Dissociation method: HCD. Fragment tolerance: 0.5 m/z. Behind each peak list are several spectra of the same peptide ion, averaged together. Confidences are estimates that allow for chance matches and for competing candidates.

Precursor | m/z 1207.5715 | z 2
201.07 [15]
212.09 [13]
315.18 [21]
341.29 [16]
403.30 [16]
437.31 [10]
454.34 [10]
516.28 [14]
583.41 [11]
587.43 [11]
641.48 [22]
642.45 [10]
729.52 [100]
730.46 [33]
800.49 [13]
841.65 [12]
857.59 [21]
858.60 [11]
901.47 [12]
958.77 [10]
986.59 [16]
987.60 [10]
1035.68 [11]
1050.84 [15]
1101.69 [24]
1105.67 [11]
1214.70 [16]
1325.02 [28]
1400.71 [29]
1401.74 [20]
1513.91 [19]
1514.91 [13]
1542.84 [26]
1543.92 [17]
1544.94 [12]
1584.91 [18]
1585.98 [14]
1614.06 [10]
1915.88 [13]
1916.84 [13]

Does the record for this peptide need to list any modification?
Nope.

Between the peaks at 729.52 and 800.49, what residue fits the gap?
The difference is 70.97, which corresponds to alanine (A), residue mass 71.04.

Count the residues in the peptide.
Peptide length = 24 residues.

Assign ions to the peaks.
y7 at 729.52, y8 +A at 800.49, y9 +G at 857.59, y10 +E at 986.59, y11 +D at 1101.69, y12 +I at 1214.70, y14 +GE at 1400.71, y15 +L at 1513.91, y16 +A at 1584.91, y19++ +PAY at 958.77, y21++ +PS at 1050.84, b2 +AE at 201.07, b3 +N at 315.18, b9 at 901.47, y7 iso1 at 730.46, y9 iso1 at 858.60, y10 iso1 at 987.60, y14 iso1 at 1401.74, y15 iso1 at 1514.91, y16 iso1 at 1585.98

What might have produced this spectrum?
1. AENPSPAYALGEIDEGAPGADIEK | 99%

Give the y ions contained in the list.
y7, y8, y9, y10, y11, y12, y14, y15, y16, y19 and y21.

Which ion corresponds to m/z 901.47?
The signal at m/z 901.47 is annotated b9: the first 9 residues (AENPSPAYA), charge 1+.

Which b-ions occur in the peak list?
b2, b3 and b9.

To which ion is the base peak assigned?
At m/z 729.52 the ion is y7, which denotes the last 7 residues (PGADIEK), charge 1+.